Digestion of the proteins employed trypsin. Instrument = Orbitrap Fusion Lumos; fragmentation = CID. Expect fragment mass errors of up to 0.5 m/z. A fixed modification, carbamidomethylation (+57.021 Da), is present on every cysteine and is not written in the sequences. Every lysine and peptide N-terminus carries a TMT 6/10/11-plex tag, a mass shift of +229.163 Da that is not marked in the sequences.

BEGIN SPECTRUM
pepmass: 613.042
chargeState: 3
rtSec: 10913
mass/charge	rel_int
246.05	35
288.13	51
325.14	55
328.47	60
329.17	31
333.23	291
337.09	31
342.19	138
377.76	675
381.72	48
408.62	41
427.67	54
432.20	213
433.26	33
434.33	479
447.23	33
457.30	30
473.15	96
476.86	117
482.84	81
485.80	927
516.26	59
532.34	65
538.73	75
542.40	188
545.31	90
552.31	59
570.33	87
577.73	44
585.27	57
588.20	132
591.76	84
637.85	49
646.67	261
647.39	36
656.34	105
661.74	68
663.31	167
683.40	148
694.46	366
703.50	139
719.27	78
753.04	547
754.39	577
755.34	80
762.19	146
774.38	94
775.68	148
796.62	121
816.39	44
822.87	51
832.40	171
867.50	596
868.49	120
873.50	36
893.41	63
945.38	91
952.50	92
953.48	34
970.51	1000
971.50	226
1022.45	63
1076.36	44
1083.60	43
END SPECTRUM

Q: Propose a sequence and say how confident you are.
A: VPGSIALPVQTLVSAR
Confidence in the match: 99%

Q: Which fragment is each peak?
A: y2 (246.05) | y3 (333.23) | y4 (432.20) | y5 (545.31) | y7 (774.38) | y8 (873.50) | y9 (970.51) | y9++ (485.80) | y10 (1083.60) | y10++ (542.40) | y11++ (577.73) | b1 (329.17) | b4 (570.33) | b5 (683.40) | b5++ (342.19) | b6 (754.39) | b6++ (377.76) | b7 (867.50) | b7++ (434.33) | b8++ (482.84) | b9++ (532.34) | b11++ (646.67) | b12++ (703.50) | b13++ (753.04) | b14++ (796.62) | b15++ (832.40) | y9-H2O (952.50) | y9-H2O++ (476.86) | b4-H2O (552.31) | b11-H2O++ (637.85) | b12-H2O++ (694.46) | y4 iso1 (433.26) | b6 iso1 (755.34) | b7 iso1 (868.49) | y9 iso1 (971.50)

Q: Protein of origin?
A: Transcription initiation factor TFIID subunit 6 (TAF6, P49848), residues 509 to 524.